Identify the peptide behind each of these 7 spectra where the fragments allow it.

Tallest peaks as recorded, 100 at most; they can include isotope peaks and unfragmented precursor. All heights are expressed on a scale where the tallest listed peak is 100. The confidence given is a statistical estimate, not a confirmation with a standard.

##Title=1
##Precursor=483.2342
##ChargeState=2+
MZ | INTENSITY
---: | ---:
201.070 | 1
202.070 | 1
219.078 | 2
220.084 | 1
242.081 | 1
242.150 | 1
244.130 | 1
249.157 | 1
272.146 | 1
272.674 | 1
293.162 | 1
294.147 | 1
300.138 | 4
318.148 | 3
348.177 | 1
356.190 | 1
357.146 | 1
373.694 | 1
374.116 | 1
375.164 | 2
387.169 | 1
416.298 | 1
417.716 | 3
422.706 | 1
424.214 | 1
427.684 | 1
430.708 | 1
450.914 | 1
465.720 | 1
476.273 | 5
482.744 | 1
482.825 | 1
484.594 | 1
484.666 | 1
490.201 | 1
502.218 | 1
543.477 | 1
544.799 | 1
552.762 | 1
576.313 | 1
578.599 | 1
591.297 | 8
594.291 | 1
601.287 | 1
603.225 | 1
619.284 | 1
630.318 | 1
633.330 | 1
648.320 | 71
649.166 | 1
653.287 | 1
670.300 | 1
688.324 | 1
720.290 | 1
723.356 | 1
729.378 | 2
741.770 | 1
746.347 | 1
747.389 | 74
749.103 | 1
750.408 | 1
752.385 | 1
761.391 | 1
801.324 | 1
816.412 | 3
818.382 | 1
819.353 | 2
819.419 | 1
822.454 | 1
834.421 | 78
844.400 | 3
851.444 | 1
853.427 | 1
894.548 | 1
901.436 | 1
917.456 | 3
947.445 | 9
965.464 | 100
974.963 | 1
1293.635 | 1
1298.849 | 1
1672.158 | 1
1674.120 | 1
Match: MSVGDK(+86.04)DK, probable
Chemical formula: C39H68N10O16S; Precursor error: +0.3 ppm; From protein: Quinone oxidoreductase (Cryz, P47199); Taxon: Mus musculus
Ions assigned:
476.273	y3
591.297	y4
648.320	y5
747.389	y6
834.421	y7
417.716	y7(2+)
219.078	b2
318.148	b3
375.164	b4
490.201	b5
819.353	b7
244.130	y2-18
630.318	y5-18
729.378	y6-18
816.412	y7-18
201.070	b2-18
300.138	b3-18
965.464	p
502.218	int(GDK(+86.04)D)

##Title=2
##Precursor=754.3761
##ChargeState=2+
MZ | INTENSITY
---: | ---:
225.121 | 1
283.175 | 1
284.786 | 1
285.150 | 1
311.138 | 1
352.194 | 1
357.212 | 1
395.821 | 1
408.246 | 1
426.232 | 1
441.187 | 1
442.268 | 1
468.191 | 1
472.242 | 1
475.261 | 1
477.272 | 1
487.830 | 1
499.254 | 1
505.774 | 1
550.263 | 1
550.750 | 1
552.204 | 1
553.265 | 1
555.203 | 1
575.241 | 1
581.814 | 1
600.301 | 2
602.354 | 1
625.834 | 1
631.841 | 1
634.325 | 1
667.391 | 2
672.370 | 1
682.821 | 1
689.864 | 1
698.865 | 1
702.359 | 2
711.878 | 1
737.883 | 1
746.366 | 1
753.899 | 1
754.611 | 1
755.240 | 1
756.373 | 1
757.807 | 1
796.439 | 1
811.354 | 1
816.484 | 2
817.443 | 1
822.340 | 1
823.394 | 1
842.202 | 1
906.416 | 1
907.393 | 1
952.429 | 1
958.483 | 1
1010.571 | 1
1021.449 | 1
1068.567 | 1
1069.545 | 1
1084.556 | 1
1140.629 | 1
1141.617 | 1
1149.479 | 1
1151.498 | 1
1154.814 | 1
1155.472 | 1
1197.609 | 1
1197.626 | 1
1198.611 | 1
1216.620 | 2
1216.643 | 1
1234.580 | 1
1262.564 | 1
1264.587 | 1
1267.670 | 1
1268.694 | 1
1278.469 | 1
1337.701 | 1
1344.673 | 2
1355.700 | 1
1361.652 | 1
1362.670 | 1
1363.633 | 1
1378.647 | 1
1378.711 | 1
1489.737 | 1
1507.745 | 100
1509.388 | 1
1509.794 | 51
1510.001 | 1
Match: YFEDHK(+86.04)NEIVK, outside chance
Ions assigned:
602.354	y5
816.484	y6
477.272	y7(2+)
1068.567	y8
1197.609	y9
1344.673	y10
311.138	b2
555.203	b4
906.416	b6
1149.479	b8
575.241	b8(2+)
1262.564	b9
1361.652	b10
1234.580	a9
1507.745	p
1198.611	y9 isotope

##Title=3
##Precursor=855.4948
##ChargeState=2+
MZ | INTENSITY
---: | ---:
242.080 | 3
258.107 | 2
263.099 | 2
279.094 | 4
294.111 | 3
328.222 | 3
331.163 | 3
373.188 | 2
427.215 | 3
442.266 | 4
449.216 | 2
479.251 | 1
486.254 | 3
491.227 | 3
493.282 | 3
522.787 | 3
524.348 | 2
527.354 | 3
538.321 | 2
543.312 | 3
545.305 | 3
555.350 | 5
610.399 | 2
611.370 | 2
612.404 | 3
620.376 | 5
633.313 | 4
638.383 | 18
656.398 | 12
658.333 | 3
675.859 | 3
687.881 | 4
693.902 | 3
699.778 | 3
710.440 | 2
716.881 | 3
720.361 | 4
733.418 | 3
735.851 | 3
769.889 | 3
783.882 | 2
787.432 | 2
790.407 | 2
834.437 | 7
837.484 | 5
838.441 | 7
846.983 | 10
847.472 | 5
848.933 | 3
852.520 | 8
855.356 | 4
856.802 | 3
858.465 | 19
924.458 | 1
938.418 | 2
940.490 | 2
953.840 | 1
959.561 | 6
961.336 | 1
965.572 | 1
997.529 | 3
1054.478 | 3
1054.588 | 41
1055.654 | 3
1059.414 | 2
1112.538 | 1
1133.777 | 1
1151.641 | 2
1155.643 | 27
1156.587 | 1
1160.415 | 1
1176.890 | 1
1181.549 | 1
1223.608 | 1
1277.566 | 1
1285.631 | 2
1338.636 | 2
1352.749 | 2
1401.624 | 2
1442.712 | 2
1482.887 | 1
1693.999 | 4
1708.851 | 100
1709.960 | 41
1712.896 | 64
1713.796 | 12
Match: LNLK(+86.04)TPVPSDIAISR, uncertain
Ions assigned:
858.465	y8
1054.588	y10
1155.643	y11
555.350	b4
656.398	b5
852.520	b7
1151.641	b10
1352.749	y12-17
733.418	y13-17(2+)
538.321	b4-17
638.383	b5-18
527.354	a4
846.983	p-17(2+)
442.266	int(NLK(+86.04))
543.312	int(NLK(+86.04)T)

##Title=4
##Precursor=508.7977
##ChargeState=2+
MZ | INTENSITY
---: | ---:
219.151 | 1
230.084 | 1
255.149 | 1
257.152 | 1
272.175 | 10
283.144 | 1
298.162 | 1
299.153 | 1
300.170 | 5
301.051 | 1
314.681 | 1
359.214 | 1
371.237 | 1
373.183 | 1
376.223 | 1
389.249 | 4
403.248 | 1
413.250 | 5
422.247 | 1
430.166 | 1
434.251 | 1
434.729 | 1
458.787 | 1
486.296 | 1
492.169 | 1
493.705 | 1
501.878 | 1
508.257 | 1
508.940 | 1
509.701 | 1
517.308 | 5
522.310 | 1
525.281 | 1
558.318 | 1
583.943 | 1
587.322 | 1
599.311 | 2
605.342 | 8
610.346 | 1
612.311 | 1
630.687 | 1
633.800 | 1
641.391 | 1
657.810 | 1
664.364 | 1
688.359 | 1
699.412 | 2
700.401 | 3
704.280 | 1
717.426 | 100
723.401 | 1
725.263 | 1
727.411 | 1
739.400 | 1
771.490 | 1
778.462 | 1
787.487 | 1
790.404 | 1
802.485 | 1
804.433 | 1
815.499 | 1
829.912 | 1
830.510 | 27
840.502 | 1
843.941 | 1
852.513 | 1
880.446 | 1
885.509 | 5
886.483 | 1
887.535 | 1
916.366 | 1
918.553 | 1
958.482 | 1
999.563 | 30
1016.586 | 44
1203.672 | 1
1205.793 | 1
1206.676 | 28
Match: WLLSQK(+86.04)R, probable
Chemical formula: C47H77N13O12; Precursor error: -0.6 ppm; From protein: Solute carrier family 22 member 1 (Slc22a1, O08966); Taxon: Mus musculus
Ions assigned:
389.249	y2
517.308	y3
717.426	y5
359.214	y5(2+)
830.510	y6
300.170	b2
413.250	b3
371.237	y2-18
587.322	y4-17
699.412	y5-18
700.401	y5-17
272.175	a2
1016.586	p

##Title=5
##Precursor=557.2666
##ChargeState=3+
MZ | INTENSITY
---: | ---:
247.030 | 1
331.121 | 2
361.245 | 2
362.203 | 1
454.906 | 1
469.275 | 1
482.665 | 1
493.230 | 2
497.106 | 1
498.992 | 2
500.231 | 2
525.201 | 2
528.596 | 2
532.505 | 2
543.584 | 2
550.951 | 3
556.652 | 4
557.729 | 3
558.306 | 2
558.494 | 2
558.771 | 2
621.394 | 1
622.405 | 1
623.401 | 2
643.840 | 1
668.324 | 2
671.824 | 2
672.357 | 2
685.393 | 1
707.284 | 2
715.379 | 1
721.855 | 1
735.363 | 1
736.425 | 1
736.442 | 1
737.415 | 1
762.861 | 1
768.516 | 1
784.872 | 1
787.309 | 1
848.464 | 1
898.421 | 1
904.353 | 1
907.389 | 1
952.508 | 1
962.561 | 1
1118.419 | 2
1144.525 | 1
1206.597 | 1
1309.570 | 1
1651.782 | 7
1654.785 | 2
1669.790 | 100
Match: AEHHQDSEDLFK(+86.04)K, outside chance or AEHHQDSEDLFKK(+86.04), outside chance
Ions assigned (best match):
361.245	y2
621.394	y4
736.425	y5
952.508	y7
735.363	y11(2+)
525.201	b9(2+)
787.309	b7-18
1669.790	p

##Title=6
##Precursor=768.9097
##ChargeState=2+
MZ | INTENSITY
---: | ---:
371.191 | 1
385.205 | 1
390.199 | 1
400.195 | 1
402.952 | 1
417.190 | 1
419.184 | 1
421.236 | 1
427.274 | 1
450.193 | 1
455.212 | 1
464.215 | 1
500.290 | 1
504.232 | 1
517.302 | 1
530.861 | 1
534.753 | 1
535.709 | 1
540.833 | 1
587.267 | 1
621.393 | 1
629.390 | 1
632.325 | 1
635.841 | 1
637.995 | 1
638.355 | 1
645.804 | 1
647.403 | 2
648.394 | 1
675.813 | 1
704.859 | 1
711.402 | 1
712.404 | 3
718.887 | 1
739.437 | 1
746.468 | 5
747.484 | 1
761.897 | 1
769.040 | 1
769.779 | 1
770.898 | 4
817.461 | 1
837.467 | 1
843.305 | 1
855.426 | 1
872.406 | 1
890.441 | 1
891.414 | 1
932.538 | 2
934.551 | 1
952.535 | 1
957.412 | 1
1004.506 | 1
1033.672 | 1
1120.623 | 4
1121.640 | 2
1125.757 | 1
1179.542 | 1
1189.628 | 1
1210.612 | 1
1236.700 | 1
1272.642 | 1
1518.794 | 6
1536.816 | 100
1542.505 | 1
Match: DSK(+86.04)STWVILHHK, uncertain
Ions assigned:
421.236	y3
647.403	y5
746.468	y6
932.538	y7
517.302	y8(2+)
1120.623	y9
711.402	y11(2+)
504.232	b4
890.441	b7
587.267	b5-18
872.406	b7-18
1536.816	p

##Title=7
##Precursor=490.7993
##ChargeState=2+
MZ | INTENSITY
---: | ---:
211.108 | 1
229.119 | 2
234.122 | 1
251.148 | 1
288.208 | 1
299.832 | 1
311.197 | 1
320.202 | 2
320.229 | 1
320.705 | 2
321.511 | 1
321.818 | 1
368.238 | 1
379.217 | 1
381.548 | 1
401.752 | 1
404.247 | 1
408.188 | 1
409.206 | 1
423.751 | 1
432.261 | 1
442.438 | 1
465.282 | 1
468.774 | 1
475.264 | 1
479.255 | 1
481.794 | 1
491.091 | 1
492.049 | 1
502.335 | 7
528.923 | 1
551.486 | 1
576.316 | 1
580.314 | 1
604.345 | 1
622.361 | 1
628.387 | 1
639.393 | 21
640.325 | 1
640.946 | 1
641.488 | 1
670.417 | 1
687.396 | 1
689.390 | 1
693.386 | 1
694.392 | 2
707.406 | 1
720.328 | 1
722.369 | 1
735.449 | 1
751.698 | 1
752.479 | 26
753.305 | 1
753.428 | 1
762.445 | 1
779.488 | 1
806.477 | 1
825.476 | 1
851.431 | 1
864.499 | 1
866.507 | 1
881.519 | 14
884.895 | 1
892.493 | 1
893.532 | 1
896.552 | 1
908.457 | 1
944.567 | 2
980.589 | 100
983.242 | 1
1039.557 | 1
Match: VEIHK(+86.04)LR, probable
Chemical formula: C44H77N13O12; Precursor error: +2.6 ppm; From protein: Tax1-binding protein 3 (Tax1bp3, Q9DBG9); Taxon: Mus musculus
Ions assigned:
502.335	y3
639.393	y4
320.202	y4(2+)
752.479	y5
881.519	y6
229.119	b2
479.255	b4
693.386	b5
806.477	b6
622.361	y4-17
735.449	y5-17
864.499	y6-17
432.261	y6-18(2+)
211.108	b2-18
481.794	p-18(2+)
980.589	p
251.148	int(IH)
465.282	int(IHK(+86.04))

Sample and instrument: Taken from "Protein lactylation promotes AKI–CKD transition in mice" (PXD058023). The sample analysed here came from Mus musculus. Protease used: trypsin. Instrument used: timsTOF Pro. Fragment m/z values are singly charged equivalents where a charge could be assigned, and as recorded otherwise.